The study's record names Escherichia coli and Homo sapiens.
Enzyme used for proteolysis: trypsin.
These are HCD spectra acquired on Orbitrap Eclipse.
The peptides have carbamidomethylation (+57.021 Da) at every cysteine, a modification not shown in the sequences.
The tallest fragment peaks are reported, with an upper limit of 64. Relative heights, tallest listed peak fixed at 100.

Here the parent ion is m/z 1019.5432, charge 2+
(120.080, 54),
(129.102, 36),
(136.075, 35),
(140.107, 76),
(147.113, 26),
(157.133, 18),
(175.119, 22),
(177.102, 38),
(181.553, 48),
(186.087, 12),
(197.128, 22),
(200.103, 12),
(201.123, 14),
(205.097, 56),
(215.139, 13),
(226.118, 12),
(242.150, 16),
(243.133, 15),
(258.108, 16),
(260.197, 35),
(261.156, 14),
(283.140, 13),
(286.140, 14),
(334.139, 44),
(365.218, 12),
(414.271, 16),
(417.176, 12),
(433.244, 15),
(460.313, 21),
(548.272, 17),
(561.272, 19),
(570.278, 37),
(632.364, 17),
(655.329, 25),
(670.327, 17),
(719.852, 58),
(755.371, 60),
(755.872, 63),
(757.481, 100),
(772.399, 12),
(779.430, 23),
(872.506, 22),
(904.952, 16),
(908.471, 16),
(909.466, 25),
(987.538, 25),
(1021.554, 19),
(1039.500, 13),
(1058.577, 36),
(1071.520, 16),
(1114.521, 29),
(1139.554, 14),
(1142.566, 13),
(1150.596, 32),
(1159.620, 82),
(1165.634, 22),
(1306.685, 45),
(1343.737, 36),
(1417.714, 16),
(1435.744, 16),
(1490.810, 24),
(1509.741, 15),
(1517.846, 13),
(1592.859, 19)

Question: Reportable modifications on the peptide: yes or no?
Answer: Yes. On the peptide: propionylation on K7.

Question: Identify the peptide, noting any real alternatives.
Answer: GFELTFK(+56.03)TADDPSLSLIK
Confidence in the match: 90%

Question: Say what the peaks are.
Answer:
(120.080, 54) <immonium F>,
(129.102, 36) <y1-H2O>,
(136.075, 35) <?>,
(140.107, 76) <?>,
(147.113, 26) <y1>,
(157.133, 18) <?>,
(175.119, 22) <?>,
(177.102, 38) <a2>,
(181.553, 48) <?>,
(186.087, 12) <?>,
(197.128, 22) <?>,
(200.103, 12) <?>,
(201.123, 14) <?>,
(205.097, 56) <b2>,
(215.139, 13) <?>,
(226.118, 12) <?>,
(242.150, 16) <?>,
(243.133, 15) <?>,
(258.108, 16) <?>,
(260.197, 35) <y2>,
(261.156, 14) <?>,
(283.140, 13) <?>,
(286.140, 14) <?>,
(334.139, 44) <b3>,
(365.218, 12) <?>,
(414.271, 16) <?>,
(417.176, 12) <?>,
(433.244, 15) <int(TFK(+56.03))>,
(460.313, 21) <y4>,
(548.272, 17) <b5>,
(561.272, 19) <?>,
(570.278, 37) <?>,
(632.364, 17) <?>,
(655.329, 25) <?>,
(670.327, 17) <?>,
(719.852, 58) <?>,
(755.371, 60) <?>,
(755.872, 63) <?>,
(757.481, 100) <y7>,
(772.399, 12) <?>,
(779.430, 23) <?>,
(872.506, 22) <y8>,
(904.952, 16) <?>,
(908.471, 16) <?>,
(909.466, 25) <?>,
(987.538, 25) <y9>,
(1021.554, 19) <?>,
(1039.500, 13) <?>,
(1058.577, 36) <y10>,
(1071.520, 16) <?>,
(1114.521, 29) <?>,
(1139.554, 14) <?>,
(1142.566, 13) <?>,
(1150.596, 32) <?>,
(1159.620, 82) <y11>,
(1165.634, 22) <?>,
(1306.685, 45) <?>,
(1343.737, 36) <y12>,
(1417.714, 16) <?>,
(1435.744, 16) <?>,
(1490.810, 24) <y13>,
(1509.741, 15) <?>,
(1517.846, 13) <?>,
(1592.859, 19) <?>

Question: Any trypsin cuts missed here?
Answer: Zero.

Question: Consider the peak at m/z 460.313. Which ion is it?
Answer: The peak at m/z 460.313 is assigned to y4, which represents the last 4 residues (SLIK), charge 1+.

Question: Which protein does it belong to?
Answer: Dolichyl-diphosphooligosaccharide--protein glycosyltransferase 48 kDa subunit (DDOST, P39656, Homo sapiens), residues 71 to 88.

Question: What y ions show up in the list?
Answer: y1, y2, y4, y7, y8, y9, y10, y11, y12 and y13.